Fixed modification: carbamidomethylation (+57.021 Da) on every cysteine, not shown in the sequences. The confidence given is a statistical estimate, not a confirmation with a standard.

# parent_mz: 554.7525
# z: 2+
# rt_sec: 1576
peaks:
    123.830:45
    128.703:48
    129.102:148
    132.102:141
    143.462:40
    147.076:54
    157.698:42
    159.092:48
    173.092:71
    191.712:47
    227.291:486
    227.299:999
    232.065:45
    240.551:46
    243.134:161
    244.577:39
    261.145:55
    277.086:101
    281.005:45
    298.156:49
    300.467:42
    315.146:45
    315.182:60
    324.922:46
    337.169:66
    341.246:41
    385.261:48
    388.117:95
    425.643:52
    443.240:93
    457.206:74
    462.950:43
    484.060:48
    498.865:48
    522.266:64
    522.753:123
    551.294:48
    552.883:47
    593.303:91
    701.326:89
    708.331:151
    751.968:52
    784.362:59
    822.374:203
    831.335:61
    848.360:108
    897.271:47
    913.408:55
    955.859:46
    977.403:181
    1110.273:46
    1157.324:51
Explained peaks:
y1 132.102
Imm-W 159.092
y2-H2O 243.134
y2 261.145
b2-NH3 298.156
b2 315.182
b3 443.240
parent-CH4SO(2+) 522.753
b5 701.326
b6-CH4SO 784.362
b6-NH3 831.335
b6 848.360
b7-CH4SO 913.408
b7 977.403
Ranking:
1. KWQEEM[Oxidation]EL [99%]
Modified residues: oxidation on M6
Backbone bonds with an ion: 5 of 7
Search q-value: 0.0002
Organism: Homo sapiens
Termini: one end was not made by the enzyme
Stretches of unproven order: K1-W2

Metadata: The sample was obtained from Homo sapiens. The enzyme used for digestion was trypsin. The instrument in this experiment was Orbitrap Exploris 480; ions were fragmented by HCD.